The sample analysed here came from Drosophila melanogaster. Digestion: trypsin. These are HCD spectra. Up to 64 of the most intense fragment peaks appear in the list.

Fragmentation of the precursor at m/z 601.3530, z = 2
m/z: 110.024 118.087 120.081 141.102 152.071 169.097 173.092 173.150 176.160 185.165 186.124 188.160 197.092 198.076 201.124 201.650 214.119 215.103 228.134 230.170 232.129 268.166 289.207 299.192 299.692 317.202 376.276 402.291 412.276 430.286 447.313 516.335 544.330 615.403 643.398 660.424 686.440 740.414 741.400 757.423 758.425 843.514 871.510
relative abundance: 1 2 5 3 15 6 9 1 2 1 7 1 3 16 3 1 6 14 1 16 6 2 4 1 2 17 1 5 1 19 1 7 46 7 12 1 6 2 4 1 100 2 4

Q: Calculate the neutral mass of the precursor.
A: Subtract 1.00728 from the m/z and multiply the result by 2: 1200.691 Da.

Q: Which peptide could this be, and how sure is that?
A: (tmt)-SLNVDIVNV - firm

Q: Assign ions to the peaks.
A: 118.087: y1 +V | 232.129: y2 +N | 317.202: b1 +(tmt)-S | 430.286: b2 +L | 544.330: b3 +N | 643.398: b4 +V | 758.425: b5 +D | 871.510: b6 +I | 214.119: y2-H2O | 215.103: y2-NH3 | 412.276: b2-H2O | 740.414: b5-H2O | 741.400: b5-NH3 | 289.207: a1 | 402.291: a2 | 516.335: a3 | 615.403: a4 | 843.514: a6 | 228.134: int LN | 230.170: tag ion

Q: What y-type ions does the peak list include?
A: y1 and y2.

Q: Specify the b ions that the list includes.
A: b1, b2, b3, b4, b5 and b6.